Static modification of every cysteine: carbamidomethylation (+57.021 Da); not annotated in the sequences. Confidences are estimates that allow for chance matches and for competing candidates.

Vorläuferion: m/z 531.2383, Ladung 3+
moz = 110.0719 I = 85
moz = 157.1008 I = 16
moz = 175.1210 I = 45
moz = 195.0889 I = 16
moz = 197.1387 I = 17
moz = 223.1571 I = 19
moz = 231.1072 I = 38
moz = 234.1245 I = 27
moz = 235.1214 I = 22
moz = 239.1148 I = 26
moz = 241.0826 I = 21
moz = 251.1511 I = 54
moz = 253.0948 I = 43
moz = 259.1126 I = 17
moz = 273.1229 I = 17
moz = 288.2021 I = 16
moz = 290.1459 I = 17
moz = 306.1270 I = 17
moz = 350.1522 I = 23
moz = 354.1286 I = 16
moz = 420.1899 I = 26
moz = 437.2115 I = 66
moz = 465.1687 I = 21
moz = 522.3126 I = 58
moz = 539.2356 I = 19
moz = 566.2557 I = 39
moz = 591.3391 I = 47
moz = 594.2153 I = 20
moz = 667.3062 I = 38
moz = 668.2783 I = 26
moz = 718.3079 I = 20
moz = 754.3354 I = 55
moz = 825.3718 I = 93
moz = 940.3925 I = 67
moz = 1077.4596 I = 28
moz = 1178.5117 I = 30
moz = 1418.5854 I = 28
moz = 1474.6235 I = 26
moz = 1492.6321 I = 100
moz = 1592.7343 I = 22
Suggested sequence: VGQETHDASTEFDR, high, 99%
Elemental formula: C65H98N20O27
Theoretical neutral mass: 1590.6910 Da
Error: +1.3 ppm
Explained intensity: 63%
Cleavages seen: 12 of 13
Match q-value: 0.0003
Labelled peaks: Imm-H = 110.0719; y_1 = 175.1210; int. TH = 239.1148; int. HD = 253.0948; y_2-NH3 = 273.1229; y_2 = 290.1459; y_3-NH3 = 420.1899; y_3 = 437.2115; y_9 2+ = 539.2356; y_4 = 566.2557; y_5 = 667.3062; y_12 2+ = 718.3079; y_6 = 754.3354; y_7 = 825.3718; y_8 = 940.3925; y_9 = 1077.4596; y_10 = 1178.5117; y_12-NH3 = 1418.5854; y_13-H2O = 1474.6235; y_13 = 1492.6321

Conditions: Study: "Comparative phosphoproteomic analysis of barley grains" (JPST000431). The enzyme used for digestion was trypsin. Instrument | TripleTOF 5600.